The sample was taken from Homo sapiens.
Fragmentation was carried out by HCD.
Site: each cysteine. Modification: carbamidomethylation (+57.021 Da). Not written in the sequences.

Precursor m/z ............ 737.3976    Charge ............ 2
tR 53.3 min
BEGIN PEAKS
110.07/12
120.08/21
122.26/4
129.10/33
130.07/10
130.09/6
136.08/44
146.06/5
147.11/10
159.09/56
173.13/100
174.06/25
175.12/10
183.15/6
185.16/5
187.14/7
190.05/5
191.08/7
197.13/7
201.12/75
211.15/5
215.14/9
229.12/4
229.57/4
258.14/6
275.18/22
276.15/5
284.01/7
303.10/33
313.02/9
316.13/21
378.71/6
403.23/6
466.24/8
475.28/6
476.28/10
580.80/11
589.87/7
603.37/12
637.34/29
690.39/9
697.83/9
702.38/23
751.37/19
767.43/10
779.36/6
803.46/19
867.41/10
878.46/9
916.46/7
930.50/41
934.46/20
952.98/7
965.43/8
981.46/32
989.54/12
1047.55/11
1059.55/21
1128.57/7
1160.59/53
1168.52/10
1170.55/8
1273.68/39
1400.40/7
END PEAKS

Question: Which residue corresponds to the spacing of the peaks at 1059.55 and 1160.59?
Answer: Measured gap 101.04 versus residue mass 101.05: a match to threonine (T).

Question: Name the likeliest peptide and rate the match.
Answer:
* TVLTEYYKSLEK [99%]

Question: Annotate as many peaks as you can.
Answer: y1-H2O (129.10), y1-NH3 (130.09), Y immonium (136.08), y1 (147.11), a2 (173.13), internal LT-CO (187.14), internal LT-H2O (197.13), b2 (201.12), internal LT (215.14), y2-H2O (258.14), y2 (276.15), y4 (476.28), y9^2 (580.80), y10^2 (637.34), y6 (767.43), y7 (930.50), y8 (1059.55), y9 (1160.59), y10 (1273.68)

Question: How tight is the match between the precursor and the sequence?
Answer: Theoretical m/z = 737.3954, thus error = +3.0 ppm.